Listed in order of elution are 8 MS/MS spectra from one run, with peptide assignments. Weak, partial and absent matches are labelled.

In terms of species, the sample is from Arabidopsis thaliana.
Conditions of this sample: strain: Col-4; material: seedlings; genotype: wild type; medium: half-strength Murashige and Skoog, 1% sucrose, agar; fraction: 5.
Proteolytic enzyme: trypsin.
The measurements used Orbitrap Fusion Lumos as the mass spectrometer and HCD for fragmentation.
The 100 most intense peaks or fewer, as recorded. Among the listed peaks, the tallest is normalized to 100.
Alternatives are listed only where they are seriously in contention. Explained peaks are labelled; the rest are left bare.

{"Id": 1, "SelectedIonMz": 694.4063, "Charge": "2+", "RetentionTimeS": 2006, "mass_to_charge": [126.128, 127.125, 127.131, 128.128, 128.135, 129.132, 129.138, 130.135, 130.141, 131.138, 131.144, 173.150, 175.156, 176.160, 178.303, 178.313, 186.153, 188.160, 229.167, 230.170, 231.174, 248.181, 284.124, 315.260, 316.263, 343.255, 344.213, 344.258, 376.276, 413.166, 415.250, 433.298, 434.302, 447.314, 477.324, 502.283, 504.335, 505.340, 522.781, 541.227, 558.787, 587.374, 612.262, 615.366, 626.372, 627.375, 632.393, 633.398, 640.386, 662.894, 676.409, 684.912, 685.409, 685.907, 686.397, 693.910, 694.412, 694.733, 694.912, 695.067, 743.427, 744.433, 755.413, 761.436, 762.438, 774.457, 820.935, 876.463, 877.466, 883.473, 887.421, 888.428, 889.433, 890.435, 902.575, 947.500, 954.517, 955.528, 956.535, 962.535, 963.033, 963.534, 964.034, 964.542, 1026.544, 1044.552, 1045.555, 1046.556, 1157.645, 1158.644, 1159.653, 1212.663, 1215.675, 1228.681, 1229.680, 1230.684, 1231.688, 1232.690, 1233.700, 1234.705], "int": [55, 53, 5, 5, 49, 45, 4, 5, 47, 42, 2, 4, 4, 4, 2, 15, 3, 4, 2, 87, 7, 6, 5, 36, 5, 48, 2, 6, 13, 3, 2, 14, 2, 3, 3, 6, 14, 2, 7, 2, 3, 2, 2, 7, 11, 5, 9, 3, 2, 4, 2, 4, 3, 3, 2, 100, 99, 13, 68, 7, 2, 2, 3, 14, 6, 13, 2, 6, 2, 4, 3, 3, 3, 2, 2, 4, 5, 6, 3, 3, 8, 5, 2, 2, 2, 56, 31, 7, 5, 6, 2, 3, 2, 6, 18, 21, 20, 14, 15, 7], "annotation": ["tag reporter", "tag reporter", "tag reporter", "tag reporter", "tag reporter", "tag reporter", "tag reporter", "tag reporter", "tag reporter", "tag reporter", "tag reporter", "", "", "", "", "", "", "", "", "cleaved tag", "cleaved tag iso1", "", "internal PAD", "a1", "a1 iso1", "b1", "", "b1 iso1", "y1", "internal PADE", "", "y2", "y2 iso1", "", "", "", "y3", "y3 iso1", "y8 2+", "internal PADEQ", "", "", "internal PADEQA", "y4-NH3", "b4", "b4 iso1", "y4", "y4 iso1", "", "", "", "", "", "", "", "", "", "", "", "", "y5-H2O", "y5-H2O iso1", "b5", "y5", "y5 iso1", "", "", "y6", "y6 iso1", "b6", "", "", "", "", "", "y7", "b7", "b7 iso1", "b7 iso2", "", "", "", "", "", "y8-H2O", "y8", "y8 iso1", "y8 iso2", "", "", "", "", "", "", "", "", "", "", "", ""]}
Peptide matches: {"(tmt)-LPADEQAGK(tmt) isolated at M+1": "secure, 99%"}
Precursor neutral mass: 1386.798 Da (M+1 peak)

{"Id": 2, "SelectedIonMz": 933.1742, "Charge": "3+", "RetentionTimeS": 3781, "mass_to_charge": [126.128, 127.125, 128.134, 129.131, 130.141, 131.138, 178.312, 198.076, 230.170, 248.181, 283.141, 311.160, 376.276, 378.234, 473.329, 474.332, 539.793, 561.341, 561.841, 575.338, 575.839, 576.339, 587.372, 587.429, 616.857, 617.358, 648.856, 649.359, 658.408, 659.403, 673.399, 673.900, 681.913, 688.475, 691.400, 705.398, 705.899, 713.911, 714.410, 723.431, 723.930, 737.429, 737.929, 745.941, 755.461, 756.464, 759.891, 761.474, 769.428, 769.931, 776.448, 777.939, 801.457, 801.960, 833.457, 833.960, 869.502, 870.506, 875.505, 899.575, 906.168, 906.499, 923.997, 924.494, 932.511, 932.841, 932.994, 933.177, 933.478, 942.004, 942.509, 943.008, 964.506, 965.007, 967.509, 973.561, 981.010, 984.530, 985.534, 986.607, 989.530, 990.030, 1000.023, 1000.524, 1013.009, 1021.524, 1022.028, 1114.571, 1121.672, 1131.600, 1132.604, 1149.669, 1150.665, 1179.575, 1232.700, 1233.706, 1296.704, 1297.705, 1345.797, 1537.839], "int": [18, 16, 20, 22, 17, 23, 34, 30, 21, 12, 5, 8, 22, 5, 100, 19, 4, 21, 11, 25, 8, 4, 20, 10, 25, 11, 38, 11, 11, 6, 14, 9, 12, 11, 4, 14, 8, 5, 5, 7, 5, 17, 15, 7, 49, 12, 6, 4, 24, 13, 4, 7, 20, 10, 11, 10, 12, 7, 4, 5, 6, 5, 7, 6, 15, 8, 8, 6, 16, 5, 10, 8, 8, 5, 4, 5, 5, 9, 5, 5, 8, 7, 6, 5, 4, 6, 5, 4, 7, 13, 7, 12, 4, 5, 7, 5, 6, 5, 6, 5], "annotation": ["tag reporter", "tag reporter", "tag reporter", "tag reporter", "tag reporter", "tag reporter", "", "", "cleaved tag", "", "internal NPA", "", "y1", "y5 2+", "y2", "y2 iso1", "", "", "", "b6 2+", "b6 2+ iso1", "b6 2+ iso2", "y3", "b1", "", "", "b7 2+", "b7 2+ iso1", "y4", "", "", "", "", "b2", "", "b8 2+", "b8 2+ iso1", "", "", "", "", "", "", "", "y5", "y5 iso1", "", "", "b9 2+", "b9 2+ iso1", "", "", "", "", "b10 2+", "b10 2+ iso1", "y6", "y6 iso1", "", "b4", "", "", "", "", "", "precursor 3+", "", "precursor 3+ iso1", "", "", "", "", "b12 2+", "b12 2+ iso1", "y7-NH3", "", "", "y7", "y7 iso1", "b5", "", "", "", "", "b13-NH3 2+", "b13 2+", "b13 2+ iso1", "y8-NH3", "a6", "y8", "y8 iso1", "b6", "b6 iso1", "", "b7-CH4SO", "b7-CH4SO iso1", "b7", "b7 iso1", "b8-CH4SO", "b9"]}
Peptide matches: {"(tmt)-K(tmt)TPNSYM(ox)LQQFDNPANPK(tmt) isolated at M+1": "secure, 99%"}
Precursor neutral mass: 2796.501 Da (M+1 peak)

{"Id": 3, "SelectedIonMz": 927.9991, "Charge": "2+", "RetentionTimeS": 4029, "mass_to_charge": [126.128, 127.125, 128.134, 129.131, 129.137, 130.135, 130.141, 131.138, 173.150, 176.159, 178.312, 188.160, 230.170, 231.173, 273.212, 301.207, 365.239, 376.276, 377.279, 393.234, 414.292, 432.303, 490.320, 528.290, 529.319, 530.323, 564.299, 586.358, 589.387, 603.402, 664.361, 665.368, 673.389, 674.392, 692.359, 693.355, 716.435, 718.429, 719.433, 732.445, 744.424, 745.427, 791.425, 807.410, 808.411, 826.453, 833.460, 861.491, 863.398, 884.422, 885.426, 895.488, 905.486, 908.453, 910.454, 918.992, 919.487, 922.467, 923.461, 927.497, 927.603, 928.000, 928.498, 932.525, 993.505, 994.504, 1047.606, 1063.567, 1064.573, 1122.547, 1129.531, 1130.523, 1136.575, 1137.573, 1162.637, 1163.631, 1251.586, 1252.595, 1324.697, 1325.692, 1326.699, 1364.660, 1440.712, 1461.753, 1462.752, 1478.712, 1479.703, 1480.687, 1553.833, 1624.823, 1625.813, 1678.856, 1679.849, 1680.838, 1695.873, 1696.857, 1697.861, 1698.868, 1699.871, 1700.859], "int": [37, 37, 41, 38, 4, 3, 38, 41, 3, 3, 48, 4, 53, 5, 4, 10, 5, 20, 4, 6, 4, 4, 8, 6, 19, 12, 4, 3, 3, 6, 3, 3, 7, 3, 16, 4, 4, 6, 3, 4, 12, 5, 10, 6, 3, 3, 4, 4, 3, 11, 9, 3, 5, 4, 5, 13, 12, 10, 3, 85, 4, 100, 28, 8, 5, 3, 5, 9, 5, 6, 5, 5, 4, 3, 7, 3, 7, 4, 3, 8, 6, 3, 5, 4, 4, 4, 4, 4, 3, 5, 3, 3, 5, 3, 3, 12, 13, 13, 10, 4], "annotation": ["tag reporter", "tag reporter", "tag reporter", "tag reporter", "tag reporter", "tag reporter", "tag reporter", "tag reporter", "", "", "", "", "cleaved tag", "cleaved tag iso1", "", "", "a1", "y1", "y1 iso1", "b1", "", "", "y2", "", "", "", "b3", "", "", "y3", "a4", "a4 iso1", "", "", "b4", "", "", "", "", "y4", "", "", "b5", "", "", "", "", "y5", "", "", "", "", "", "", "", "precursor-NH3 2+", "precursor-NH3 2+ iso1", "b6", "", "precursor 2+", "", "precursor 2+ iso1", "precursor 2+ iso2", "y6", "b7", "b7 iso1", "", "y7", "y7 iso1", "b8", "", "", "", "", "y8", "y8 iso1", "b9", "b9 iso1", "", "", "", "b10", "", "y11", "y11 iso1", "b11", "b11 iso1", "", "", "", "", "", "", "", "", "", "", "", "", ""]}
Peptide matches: {"(tmt)-YGNQVMAEELNK(tmt) isolated at M+1": "secure, 99%"}
Precursor neutral mass: 1853.984 Da (M+1 peak)

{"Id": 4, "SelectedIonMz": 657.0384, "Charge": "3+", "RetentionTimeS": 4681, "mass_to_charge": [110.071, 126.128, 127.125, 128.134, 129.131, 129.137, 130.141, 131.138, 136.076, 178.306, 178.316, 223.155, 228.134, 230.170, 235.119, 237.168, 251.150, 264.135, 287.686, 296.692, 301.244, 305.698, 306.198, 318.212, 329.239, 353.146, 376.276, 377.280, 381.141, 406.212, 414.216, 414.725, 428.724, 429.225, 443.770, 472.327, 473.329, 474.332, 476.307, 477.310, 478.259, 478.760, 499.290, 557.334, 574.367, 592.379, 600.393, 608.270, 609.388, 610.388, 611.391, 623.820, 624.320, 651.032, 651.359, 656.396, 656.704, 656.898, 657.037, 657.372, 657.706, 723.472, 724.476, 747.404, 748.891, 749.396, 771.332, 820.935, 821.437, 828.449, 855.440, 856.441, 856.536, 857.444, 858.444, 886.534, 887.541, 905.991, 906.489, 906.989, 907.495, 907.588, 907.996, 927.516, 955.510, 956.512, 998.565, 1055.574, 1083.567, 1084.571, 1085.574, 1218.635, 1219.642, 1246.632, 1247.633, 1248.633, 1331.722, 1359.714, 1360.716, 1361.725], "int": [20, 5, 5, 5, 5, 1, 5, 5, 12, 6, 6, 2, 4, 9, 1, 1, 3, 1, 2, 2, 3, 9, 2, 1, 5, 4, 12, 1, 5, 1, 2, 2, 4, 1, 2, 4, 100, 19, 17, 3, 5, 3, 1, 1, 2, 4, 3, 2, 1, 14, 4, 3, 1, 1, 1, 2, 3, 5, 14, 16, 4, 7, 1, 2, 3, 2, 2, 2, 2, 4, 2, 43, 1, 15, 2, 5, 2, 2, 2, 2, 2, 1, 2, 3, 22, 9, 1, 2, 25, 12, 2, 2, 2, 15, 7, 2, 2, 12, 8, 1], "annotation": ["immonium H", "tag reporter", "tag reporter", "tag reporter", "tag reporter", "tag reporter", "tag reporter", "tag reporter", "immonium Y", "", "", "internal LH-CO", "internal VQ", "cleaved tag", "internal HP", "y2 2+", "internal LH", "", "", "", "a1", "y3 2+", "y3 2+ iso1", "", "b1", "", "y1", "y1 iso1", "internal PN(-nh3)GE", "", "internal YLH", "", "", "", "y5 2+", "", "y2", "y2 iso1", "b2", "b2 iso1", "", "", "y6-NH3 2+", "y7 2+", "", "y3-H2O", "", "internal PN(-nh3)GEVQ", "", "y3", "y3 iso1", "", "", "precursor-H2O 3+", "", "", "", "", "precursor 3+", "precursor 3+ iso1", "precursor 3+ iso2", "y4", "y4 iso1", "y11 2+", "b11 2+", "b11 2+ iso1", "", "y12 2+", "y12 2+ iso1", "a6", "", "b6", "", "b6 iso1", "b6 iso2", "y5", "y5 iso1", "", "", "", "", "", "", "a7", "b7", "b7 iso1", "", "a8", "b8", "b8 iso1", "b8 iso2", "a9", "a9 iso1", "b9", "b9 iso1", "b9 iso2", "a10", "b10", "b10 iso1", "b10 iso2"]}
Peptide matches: {"(tmt)-VFPN(-nh3)GEVQYLHPK(tmt)": "favoured, 70%"}
Precursor neutral mass: 1968.093 Da

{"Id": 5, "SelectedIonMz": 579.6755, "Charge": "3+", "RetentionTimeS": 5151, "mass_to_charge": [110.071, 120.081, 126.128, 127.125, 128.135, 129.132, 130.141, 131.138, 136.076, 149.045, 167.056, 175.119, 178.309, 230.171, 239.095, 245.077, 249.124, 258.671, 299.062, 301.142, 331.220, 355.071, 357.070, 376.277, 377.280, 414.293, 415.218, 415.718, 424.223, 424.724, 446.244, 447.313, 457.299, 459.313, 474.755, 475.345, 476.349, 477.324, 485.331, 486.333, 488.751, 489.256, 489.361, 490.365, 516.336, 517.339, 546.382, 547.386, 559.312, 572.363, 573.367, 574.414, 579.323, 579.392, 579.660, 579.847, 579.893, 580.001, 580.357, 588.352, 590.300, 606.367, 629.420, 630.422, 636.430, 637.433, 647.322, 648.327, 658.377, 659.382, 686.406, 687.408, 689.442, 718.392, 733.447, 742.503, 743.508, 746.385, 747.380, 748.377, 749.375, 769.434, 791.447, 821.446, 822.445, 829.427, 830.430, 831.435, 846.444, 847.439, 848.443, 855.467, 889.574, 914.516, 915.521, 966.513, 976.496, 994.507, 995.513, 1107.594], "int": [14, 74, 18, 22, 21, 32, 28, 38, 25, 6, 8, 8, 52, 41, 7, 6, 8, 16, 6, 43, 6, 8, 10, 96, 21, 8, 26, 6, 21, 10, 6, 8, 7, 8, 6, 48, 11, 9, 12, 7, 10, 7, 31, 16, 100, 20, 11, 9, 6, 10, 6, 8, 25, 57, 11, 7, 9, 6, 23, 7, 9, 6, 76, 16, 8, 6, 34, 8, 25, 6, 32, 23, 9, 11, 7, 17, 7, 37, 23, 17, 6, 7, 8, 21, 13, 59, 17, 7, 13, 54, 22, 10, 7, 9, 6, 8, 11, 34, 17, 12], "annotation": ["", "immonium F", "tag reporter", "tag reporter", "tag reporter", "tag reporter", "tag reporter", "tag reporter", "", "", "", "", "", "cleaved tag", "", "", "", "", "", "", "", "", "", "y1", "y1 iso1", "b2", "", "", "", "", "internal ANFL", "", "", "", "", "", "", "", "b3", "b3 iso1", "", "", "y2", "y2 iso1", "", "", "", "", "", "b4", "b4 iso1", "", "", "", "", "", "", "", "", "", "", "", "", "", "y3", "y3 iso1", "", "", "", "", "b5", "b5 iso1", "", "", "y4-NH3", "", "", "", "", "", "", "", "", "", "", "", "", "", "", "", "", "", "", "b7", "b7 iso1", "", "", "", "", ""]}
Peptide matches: {"(tmt)-AIASNIDANFLK(tmt) isolated at M+2": "favoured, 75%", "(tmt)-AIASNIDAN(deam)FLK(tmt) isolated at M+1": "outside chance, 15%"}
Precursor neutral mass: 1736.005 Da (M+2 peak)

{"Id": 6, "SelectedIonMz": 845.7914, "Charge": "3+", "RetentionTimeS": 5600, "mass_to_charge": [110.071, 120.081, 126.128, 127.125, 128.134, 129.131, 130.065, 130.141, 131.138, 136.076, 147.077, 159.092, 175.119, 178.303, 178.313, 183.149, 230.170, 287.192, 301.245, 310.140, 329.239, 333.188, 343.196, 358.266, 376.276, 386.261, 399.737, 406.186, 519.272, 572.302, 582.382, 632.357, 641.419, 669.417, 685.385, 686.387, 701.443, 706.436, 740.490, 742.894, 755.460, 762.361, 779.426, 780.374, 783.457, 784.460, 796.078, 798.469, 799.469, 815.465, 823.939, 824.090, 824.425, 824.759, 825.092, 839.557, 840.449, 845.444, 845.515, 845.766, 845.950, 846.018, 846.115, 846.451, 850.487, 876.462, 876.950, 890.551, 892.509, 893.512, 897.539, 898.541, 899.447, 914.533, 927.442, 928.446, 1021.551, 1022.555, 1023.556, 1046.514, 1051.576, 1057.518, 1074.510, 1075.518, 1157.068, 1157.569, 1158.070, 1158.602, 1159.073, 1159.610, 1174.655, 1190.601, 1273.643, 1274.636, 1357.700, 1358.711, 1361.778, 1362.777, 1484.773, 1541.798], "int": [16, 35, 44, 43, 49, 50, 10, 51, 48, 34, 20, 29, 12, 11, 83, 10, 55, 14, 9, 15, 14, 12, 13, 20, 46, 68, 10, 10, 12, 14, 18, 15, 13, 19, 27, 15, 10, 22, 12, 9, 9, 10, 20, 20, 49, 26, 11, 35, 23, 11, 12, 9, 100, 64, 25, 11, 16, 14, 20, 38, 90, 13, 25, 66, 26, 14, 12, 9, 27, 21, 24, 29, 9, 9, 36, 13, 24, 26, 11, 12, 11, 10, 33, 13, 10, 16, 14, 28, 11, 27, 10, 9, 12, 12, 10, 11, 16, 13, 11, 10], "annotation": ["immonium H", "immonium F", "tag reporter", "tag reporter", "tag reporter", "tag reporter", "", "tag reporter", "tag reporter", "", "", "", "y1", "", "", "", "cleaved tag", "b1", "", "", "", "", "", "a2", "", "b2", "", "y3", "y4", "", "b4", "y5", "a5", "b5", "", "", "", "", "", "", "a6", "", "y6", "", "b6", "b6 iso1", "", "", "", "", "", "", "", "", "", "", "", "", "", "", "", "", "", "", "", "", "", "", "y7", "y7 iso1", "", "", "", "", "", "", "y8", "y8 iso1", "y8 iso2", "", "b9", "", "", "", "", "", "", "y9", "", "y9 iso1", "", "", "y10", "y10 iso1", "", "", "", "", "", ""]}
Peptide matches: {"(tmt)-GVPVSNPNGPLDHELFLLC(cam)AR isolated at M+1": "probable, 90%"}
Precursor neutral mass: 2534.352 Da (M+1 peak)

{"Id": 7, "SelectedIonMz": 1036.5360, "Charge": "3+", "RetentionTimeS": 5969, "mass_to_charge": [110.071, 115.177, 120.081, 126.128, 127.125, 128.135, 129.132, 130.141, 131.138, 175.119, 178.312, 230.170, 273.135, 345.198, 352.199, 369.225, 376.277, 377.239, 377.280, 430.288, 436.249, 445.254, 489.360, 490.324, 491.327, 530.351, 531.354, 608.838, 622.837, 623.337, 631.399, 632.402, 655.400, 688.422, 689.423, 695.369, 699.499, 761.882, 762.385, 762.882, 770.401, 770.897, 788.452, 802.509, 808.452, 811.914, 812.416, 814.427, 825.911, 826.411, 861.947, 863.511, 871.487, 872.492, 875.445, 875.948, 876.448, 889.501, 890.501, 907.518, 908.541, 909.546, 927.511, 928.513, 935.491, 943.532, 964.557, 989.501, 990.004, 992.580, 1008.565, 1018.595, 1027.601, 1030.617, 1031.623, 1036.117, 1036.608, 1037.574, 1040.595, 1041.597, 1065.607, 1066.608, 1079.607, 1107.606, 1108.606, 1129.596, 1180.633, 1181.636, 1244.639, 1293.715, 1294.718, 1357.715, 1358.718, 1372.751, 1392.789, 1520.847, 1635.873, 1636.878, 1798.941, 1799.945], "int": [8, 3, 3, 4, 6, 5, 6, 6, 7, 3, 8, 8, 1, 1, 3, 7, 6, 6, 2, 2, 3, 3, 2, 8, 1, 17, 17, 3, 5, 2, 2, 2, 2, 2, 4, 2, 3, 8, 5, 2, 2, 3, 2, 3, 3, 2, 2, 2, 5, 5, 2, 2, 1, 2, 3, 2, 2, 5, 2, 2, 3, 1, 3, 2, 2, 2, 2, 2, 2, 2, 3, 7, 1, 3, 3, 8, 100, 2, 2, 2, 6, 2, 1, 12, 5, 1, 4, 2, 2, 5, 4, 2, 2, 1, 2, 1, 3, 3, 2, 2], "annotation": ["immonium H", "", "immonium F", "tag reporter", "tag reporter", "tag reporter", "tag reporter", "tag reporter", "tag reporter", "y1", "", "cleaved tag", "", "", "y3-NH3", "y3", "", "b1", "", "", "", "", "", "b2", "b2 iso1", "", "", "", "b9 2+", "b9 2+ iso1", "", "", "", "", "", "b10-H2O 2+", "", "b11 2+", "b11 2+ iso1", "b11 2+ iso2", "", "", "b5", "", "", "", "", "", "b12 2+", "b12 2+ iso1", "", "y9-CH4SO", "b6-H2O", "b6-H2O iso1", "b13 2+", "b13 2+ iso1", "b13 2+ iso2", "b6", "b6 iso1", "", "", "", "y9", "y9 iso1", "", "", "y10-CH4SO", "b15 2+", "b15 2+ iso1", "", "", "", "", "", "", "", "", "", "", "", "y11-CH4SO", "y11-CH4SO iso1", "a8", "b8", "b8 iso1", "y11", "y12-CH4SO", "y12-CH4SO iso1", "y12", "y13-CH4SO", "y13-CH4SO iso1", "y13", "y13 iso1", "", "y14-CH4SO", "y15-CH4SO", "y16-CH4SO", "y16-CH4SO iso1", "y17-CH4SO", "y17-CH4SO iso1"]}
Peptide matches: {"(tmt)-FIPSNTFAHYDQVLDTTAM(ox)LGAVPPR isolated at M+1": "secure, 99%"}
Precursor neutral mass: 3106.586 Da (M+1 peak)

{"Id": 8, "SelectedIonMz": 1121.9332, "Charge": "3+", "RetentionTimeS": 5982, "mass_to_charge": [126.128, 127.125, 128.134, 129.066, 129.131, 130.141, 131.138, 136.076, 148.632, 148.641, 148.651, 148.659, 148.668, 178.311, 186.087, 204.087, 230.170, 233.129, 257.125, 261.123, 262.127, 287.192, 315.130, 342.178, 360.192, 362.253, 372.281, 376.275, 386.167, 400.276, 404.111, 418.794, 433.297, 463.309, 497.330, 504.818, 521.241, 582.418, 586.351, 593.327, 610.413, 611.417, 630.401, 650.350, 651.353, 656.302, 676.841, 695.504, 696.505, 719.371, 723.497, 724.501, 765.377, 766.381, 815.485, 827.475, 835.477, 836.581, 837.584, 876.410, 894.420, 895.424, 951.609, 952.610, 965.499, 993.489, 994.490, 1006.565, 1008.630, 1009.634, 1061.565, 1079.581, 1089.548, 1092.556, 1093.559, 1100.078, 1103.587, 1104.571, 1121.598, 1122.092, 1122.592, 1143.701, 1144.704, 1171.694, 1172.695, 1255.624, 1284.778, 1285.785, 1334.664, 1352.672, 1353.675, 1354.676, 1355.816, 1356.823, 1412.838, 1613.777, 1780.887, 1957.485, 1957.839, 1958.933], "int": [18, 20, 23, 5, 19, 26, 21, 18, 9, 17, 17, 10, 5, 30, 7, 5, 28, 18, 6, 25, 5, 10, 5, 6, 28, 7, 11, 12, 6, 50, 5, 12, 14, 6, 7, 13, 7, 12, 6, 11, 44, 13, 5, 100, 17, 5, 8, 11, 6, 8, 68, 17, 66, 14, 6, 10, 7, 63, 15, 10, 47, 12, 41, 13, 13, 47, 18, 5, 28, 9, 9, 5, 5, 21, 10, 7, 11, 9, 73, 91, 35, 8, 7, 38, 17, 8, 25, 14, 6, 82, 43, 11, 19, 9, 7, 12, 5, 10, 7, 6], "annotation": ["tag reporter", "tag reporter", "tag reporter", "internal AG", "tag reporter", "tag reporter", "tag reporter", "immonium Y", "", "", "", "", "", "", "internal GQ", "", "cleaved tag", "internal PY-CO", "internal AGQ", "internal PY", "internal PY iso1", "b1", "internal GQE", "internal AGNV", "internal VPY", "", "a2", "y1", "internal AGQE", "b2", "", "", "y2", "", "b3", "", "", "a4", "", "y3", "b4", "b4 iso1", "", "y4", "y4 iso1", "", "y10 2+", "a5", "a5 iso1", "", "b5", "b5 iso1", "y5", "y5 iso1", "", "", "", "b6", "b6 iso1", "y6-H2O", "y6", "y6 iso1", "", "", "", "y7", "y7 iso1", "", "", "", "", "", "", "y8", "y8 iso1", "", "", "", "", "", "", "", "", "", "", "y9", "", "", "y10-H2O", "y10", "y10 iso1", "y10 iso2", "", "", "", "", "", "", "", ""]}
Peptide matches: {"(tmt)-GLPIILNGYIAGQEAGNVPYVVEN(deam)GC(cam)GK(tmt) isolated at M+2": "uncertain, 55%", "(tmt)-GLPIILN(deam)GYIAGQEAGNVPYVVENGC(cam)GK(tmt) isolated at M+2": "outside chance, 35%"}
Precursor neutral mass: 3362.778 Da (M+2 peak)